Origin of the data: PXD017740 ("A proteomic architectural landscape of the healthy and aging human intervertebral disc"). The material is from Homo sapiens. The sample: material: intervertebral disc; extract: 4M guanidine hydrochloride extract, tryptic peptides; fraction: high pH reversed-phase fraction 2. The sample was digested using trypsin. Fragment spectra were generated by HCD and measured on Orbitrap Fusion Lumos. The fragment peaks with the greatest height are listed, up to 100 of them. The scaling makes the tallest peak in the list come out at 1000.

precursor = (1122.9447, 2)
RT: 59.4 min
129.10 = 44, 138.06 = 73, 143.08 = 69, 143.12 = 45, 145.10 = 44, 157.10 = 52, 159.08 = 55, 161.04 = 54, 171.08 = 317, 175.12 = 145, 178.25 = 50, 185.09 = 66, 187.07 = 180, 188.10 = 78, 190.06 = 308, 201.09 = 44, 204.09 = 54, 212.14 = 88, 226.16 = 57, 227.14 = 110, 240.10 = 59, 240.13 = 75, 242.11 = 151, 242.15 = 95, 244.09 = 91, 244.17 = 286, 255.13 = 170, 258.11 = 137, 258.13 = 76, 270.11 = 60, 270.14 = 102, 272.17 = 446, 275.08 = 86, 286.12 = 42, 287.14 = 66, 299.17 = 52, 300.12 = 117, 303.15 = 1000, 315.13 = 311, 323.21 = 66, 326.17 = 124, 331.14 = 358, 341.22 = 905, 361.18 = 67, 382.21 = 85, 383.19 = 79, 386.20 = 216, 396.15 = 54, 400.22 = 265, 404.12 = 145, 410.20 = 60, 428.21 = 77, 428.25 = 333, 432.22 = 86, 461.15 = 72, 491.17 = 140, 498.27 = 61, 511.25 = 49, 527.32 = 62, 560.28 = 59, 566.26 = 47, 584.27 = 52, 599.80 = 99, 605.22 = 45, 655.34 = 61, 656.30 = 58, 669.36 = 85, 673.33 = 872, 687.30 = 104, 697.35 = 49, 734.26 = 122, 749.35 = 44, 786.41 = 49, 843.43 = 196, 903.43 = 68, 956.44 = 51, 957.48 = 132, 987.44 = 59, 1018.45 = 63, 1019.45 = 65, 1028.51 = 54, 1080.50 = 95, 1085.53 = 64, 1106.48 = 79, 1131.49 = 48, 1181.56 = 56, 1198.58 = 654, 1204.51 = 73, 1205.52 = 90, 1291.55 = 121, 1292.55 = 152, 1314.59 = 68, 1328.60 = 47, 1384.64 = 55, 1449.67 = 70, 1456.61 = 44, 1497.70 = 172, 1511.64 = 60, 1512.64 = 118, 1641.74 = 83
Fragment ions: y1-H2O at 129.10, a1 at 190.06, y2-H2O at 226.16, y2-NH3 at 227.14, y2 at 244.17, a2 at 303.15, y3-H2O at 323.21, b2 at 331.14, y3 at 341.22, C[+57.0215]NE internal at 404.12, y4 at 428.25, C[+57.0215]NEG internal at 461.15, b3 at 491.17, y5 at 527.32, b4 at 605.22, b5 at 734.26, y8 at 903.43, y9 at 1018.45, y9 M+1 at 1019.45, y11 at 1204.51, y11 M+1 at 1205.52, y12 at 1291.55, y12 M+1 at 1292.55, y14 at 1511.64
ID: [+57.0215]-C[+57.0215]IC[+57.0215]NEGYSGEDC[+57.0215]SEVSPPK [moderate, 75%]
Precursor neutral mass: 2243.875 Da